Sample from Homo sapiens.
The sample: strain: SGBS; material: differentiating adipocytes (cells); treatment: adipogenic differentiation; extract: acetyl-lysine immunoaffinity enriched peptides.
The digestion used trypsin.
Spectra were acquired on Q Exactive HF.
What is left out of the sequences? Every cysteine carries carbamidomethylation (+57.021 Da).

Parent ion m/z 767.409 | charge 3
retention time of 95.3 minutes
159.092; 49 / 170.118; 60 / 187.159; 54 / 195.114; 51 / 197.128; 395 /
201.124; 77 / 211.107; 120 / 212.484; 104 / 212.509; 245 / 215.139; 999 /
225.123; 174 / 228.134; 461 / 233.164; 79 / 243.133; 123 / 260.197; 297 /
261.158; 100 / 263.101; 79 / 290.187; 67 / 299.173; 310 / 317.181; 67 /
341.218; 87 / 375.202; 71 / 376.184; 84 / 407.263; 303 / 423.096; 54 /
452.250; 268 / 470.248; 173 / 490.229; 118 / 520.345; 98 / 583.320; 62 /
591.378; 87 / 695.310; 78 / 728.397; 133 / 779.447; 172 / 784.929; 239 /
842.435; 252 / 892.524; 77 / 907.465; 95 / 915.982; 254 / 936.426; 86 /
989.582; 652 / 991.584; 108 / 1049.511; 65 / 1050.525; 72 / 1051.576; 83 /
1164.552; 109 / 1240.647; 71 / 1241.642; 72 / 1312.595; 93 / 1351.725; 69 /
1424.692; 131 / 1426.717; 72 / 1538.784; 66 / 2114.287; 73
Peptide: EIGK[Acetyl]FDLSQNHPLGMAIFLK, 0.99
PTMs: acetylation on K4; Theoretical neutral mass: 2299.2035 Da; Bond coverage: 12 of 19; Protein: Fatty acid synthase (FASN, P49327); Protein positions: 1768-1787; Neutral mass: 2299.205 Da; Termini: one end was not made by the enzyme
Fragment matches: 201.124 (internal-LS), 215.139 (a2), 225.123 (b2-H2O), 228.134 (internal-GK[Acetyl]), 233.164 (internal-IF-CO), 243.133 (b2), 260.197 (y2), 261.158 (internal-IF), 263.101 (internal-FD), 341.218 (internal-IGK[Acetyl]), 375.202 (internal-GK[Acetyl]F), 376.184 (internal-FDL), 407.263 (y3), 452.250 (b4-H2O), 490.229 (internal-GK[Acetyl]FD), 520.345 (y4), 591.378 (y5), 728.397 (y13++), 779.447 (y7), 784.929 (y14++), 842.435 (y15++), 892.524 (y8), 907.465 (y16-NH3++), 915.982 (y16++), 989.582 (y9), 1351.725 (y12-NH3)